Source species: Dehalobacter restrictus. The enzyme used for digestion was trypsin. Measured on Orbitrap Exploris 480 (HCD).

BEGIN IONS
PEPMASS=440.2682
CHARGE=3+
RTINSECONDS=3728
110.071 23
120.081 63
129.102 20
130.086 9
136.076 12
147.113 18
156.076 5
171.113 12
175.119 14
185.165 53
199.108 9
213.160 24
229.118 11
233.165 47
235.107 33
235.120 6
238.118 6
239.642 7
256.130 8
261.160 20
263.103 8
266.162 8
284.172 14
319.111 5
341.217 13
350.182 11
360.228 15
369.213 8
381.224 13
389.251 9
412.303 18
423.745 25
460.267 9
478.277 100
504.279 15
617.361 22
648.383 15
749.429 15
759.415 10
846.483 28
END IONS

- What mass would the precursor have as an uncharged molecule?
  Multiplying (m/z − 1.00728) by 3 gives a neutral mass of 1317.783 Da.

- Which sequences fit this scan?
  VLFIPTGIPPHK
Estimated probability: 0.99

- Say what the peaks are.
  110.071 [imm(H)]; 120.081 [imm(F)]; 129.102 [y1-H2O]; 130.086 [y1-NH3]; 147.113 [y1]; 171.113 [internal-GI]; 185.165 [a2]; 199.108 [internal-PT]; 213.160 [b2]; 233.165 [internal-LF-CO]; 235.120 [internal-PH]; 238.118 [internal-PTG-H2O]; 239.642 [y4²⁺]; 256.130 [internal-PTG]; 261.160 [internal-LF]; 266.162 [y2-H2O]; 284.172 [y2]; 360.228 [b3]; 369.213 [internal-IPTG]; 381.224 [y3]; 423.745 [y8²⁺]; 460.267 [y4-H2O]; 478.277 [y4]; 648.383 [y6]; 749.429 [y7]; 846.483 [y8]

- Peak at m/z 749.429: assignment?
  Identity of m/z 749.429: y7 - the last 7 residues (TGIPPHK), charge 1+.

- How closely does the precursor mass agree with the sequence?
  The computed m/z is 440.2676; the error is therefore +1.4 ppm.

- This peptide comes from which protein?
  Probable nicotinate-nucleotide adenylyltransferase (nadD, A0A857DGV1), residues 45 to 56.